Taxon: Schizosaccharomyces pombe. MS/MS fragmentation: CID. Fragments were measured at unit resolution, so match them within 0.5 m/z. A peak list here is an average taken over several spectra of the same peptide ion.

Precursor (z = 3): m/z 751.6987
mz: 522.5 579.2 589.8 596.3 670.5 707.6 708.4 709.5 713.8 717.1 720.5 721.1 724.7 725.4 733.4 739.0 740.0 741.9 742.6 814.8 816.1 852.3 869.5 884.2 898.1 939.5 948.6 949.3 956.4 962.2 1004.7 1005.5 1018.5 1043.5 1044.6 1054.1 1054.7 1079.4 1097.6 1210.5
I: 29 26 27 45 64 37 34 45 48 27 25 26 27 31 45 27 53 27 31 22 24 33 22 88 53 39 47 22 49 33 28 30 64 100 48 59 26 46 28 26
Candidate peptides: {"DEIEHEVSSAISSC[+57.0215]IHQIAK": "firm"}
Chemical formula: C94H153N27O35S | Share of listed intensity explained: 60% | Bond coverage: 14 of 19 | From protein: Syntaxin ufe1 (ufe1, O94531) | Species: Schizosaccharomyces pombe
Peak labels:
- 522.5: y9^2
- 579.2: y10^2 or y5-NH3
- 589.8: y16^3
- 596.3: y5
- 670.5: y18^3
- 709.5: y6
- 741.9: y14-H2O^2
- 852.3: b7
- 869.5: y7
- 884.2: y16^2
- 898.1: b16^2
- 948.6: y17^2
- 956.4: y8
- 962.2: b17^2
- 1005.5: y18^2
- 1018.5: b18^2
- 1043.5: y9
- 1044.6: y9 isotope
- 1054.1: b19^2
- 1097.6: b10
- 1210.5: b11